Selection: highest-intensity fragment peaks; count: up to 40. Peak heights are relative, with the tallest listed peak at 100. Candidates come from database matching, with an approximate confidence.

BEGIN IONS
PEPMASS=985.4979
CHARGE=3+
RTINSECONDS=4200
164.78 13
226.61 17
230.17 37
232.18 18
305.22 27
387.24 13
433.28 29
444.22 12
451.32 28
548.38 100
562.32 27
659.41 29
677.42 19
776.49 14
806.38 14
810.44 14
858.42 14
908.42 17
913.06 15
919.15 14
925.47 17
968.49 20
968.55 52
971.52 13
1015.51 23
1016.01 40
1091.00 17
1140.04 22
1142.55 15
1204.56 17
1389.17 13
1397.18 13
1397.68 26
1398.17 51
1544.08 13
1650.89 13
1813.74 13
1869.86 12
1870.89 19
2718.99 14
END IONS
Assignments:
305.22 whole tag
433.28 b1
451.32 y1
548.38 y2
562.32 b2
659.41 y3-18
677.42 y3
776.49 y4
810.44 b4
925.47 b5
1015.51 y15^2
1016.01 y15^2+i
Proposed peptides: {"(+304.21)-QETFDSETQESRDSAYVEPK(+304.21)": "fairly confident"}
Modified residues: a TMTpro tag on the N-terminus and a TMTpro tag on K20
Molecular formula: C114[13C]14H198N28[15N]4O47
Calculated mass: 2953.4438 Da
Bonds covered: 8 of 19
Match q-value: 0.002
Source protein: Voltage-dependent L-type calcium channel subunit beta-2 (Cacnb2, Q8CC27)
Protein positions: 547-566
Species: Mus musculus
Precursor neutral mass: 2953.472 Da

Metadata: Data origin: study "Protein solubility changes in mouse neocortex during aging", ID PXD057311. The sample was taken from Mus musculus. Experimental condition: run type: fraction series; material: neocortex; fraction: basic pH fraction 30. Proteins were proteolysed with trypsin. Fragmentation by HCD; spectra measured on Orbitrap Exploris 480.